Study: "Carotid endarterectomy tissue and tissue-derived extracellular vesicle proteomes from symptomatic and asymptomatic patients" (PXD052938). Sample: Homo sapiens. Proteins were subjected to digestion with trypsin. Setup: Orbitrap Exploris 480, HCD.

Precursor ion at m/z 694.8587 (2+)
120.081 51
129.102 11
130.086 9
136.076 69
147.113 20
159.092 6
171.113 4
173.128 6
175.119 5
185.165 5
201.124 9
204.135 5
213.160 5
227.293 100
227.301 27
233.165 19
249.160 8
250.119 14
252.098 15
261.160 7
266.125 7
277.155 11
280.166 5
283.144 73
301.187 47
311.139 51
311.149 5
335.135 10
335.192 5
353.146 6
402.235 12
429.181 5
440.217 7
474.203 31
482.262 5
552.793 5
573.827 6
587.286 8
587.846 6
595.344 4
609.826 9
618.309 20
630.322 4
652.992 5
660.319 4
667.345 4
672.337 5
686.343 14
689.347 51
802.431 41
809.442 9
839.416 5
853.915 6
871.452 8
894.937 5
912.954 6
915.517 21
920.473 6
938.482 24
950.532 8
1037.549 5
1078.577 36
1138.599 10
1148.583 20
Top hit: FYYLIASETPGK [high, 99%]
Mods: none
Chemical formula: C67H97N13O19
Calculated monoisotopic mass: 1387.7024 Da
Mass error: +0.3 ppm
Share of listed intensity explained: 58%
Backbone bonds with an ion: 9 of 11
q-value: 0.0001
Species: Homo sapiens
Neutral mass: 1387.703 Da
Ions assigned:
mz,ion
147.113,y1
204.135,y2
301.187,y3
402.235,y4
618.309,y6
689.347,y7
802.431,y8
915.517,y9
1078.577,y10
311.139,b2
474.203,b3
587.286,b4
129.102,y1-H2O
130.086,y1-NH3
283.144,a2
686.343,p-NH3 2+
249.160,int YL-CO
277.155,int YL
440.217,int YYL
120.081,immonium F
136.076,immonium Y